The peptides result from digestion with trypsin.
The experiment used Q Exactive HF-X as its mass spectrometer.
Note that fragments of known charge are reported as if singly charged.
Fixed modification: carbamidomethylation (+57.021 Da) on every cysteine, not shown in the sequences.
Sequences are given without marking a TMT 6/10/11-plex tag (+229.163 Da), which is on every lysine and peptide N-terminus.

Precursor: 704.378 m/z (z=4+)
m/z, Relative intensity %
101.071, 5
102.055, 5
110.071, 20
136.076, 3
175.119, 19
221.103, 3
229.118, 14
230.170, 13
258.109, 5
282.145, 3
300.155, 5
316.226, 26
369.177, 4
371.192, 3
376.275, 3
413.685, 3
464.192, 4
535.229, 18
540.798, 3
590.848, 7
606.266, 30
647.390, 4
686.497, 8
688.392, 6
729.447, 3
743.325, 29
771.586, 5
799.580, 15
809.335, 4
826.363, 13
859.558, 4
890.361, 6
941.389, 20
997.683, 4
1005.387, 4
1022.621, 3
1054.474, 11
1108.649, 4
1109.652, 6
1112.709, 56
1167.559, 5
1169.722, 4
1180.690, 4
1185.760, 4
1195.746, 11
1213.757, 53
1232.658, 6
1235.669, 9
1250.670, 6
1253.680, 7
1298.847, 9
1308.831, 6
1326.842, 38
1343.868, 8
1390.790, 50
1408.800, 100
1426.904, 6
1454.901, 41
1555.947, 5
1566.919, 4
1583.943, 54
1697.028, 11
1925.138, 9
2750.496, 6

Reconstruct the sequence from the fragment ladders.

Converting the precursor at m/z 704.378 (4+) to neutral mass gives 2813.483 Da.

y series | from C-terminus | start H2O + H+ (19.018):
y1 175.119: +156.101 = R
y3 464.192: +289.073 = possibly C(+57.02) + E (order not shown)
y4 535.229: +71.037 = A
y5 606.266: +71.037 = A
y6 743.325: +137.059 = H
y7 890.361: +147.036 = M(+15.99)
y8 1005.387: +115.026 = D
Subtracting the last y ion from MH+: 1809.10 = unidentified residues

b ladder as read from the N-terminus, with a proton (1.007) as the base:
b2 686.497: +685.490 = possibly K(+229.16) + V, after taking off the terminal +229.16 (order not shown)
b3 799.580: +113.083 = L/I
b5 997.683: +198.103 = possibly P + T (order not shown)
b6 1112.709: +115.026 = D
b7 1213.757: +101.048 = T
b8 1326.842: +113.085 = L/I
b9 1454.901: +128.059 = Q
b10 1583.943: +129.042 = E
b11 1697.028: +113.085 = L/I
b13 1925.138: +228.110 = possibly D + L/I, or E + V, or M + P (order not shown)

The complement of y 1005.387 lies 113.08 from b 1697.028: L/I

What the steps support is [685.490]L[198.103]DTLQELLDM(+15.99)HAA[289.073]R; they leave the rest open. L = Leu or Ile.

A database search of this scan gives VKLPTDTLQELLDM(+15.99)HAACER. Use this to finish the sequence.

Gap 685.490 -> (+229.16)-VK(+229.16) (685.489)
Gap 198.103 -> PT (198.100)
Gap 289.073 -> C(+57.02)E (289.073)
The whole peptide comes to 2813.482 Da, against 2813.483 measured.

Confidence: 0.99
Fragment assignments:
1112.709: b6
1583.943: b10
1213.757: b7
1454.901: b9
1326.842: b8
606.266: y5
743.325: y6
941.389: y8-CH4SO
110.071: Imm-H
175.119: y1
535.229: y4
799.580: b3
229.118: int LD
230.170: tag ion
826.363: y7-CH4SO
1195.746: b7-H2O
1054.474: y9-CH4SO
1697.028: b11
1298.847: a8
1925.138: b13
686.497: b2
1308.831: b8-H2O
890.361: y7
1426.904: a9
258.109: int QE
771.586: a3
101.071: Imm-Q
1555.947: a10
102.055: Imm-E
1167.559: y10-CH4SO
464.192: y3
997.683: b5
1005.387: y8
1566.919: b10-NH3
1185.760: a7
371.192: int LQE